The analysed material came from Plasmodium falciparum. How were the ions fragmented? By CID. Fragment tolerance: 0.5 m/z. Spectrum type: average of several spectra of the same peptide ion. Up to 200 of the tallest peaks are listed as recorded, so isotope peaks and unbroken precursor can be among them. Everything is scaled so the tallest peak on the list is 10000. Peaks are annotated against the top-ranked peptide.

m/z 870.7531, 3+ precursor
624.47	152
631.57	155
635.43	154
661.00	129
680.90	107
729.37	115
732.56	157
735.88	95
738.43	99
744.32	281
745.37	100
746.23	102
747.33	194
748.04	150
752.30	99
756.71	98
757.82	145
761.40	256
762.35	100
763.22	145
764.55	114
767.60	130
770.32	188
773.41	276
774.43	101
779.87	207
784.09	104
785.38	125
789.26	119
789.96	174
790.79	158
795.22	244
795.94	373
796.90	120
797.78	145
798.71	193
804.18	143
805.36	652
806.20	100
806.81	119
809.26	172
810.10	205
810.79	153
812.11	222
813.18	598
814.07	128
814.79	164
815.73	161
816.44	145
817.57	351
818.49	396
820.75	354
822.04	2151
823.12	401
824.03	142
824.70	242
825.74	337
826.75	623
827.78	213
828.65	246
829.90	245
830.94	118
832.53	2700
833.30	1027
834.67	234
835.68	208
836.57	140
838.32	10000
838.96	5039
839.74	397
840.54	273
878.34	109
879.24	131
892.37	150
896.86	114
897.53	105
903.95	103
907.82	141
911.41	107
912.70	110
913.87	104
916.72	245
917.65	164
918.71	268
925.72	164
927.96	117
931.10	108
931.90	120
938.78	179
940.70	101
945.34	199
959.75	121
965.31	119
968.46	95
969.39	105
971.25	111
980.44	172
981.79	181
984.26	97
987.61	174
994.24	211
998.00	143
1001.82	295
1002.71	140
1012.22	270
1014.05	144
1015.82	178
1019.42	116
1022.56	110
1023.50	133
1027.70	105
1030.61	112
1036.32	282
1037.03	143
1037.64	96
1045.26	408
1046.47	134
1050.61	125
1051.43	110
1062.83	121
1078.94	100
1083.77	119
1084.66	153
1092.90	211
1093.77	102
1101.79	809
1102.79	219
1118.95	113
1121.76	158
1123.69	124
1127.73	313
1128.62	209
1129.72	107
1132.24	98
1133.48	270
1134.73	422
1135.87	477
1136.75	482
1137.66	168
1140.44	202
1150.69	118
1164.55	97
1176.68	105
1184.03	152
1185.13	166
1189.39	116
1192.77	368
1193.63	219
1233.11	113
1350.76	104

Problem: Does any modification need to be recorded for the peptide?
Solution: Yes, it is modified: phosphorylation on S3.

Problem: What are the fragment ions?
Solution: 1133.48 (y_9+); 1101.79 (y_18++); 812.11 (b_14-H3PO4++); 822.04 (b_20+++ or y_20-H2O+++); 838.32 (precursor-H3PO4+++)

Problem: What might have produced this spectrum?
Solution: KLS[+79.9663]IQEENVVEKNEEHLYNSK
Confidence in the match: 0.95
Next best: none

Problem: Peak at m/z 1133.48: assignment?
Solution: The peak at m/z 1133.48 belongs to y_9+, i.e. the last 9 residues (NEEHLYNSK), charge 1+.

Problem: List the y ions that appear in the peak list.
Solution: y9 and y18.

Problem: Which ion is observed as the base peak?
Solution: m/z 838.32 is due to precursor-H3PO4+++, that is, the whole peptide after loss of phosphoric acid.